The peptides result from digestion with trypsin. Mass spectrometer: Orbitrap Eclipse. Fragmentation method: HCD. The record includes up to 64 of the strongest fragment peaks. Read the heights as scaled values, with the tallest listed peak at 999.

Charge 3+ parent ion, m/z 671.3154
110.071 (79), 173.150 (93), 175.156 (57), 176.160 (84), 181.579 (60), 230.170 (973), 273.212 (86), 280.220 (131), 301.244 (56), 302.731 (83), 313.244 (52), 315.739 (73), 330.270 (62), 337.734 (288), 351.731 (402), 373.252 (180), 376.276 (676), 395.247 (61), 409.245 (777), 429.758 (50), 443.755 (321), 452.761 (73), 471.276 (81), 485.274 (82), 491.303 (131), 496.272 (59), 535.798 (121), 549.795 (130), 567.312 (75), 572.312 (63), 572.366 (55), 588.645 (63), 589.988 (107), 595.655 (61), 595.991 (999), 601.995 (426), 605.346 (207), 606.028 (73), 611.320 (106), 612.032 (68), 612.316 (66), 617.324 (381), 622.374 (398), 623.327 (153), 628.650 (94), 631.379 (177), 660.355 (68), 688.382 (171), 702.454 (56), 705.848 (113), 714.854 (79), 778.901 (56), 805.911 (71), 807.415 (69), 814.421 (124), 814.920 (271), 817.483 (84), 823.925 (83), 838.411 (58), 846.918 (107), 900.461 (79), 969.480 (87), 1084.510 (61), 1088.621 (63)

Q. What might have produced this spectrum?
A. [+229.1629]-K[+229.1629]DDS[+79.9663]M[+15.9949]EM[+15.9949]NDK[+229.1629] 0.99

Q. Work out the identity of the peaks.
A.
230.17 → intact tag
409.25 → b3^2+
376.28 → y1
351.73 → b2^2+
443.76 → b4-98^2+
605.35 → y3
688.38 → y4-64
491.30 → y2
817.48 → b3
702.45 → b2